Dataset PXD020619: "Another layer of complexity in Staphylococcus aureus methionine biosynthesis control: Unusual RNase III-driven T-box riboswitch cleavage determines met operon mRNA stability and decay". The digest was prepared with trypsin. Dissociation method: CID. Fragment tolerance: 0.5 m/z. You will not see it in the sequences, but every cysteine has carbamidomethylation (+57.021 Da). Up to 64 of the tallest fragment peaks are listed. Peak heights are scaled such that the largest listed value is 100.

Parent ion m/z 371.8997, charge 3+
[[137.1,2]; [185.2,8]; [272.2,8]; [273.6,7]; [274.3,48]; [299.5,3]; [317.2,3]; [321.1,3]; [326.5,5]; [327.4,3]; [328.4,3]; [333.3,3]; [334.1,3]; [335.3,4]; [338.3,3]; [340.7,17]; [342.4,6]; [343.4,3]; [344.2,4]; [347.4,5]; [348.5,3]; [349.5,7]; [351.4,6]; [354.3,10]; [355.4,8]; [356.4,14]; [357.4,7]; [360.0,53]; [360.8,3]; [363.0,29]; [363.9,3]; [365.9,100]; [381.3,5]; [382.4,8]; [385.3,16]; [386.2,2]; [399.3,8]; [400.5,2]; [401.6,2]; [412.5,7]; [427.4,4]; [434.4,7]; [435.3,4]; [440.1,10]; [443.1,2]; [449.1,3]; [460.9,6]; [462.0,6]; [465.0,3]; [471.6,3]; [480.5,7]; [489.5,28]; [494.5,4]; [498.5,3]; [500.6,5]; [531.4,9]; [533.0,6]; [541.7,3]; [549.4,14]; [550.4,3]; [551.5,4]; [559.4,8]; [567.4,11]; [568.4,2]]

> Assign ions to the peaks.
434.4 y(3)+; 274.3 y(4)++; 440.1 y(7)++; 489.5 y(8)++; 567.4 b(5)+; 340.7 b(6)++; 549.4 b(5)-H2O+; 365.9 parent-H2O+++; 550.4 b(5)-H2O+ isotope; 568.4 b(5)+ isotope

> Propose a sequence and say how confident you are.
K(+8)VDTDILR(+10)K(+8) - very strong

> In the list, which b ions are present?
b5 and b6.

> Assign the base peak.
At m/z 365.9: parent-H2O+++, corresponding to the whole peptide after loss of water.

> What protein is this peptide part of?
Lipid II isoglutaminyl synthase (glutamine-hydrolyzing) subunit MurT (murT, A0A0H3KHJ5), residues 34 to 42.

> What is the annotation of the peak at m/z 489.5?
For m/z 489.5, the assignment is y(8)++: the last 8 residues (VDTDILRK), charge 2+.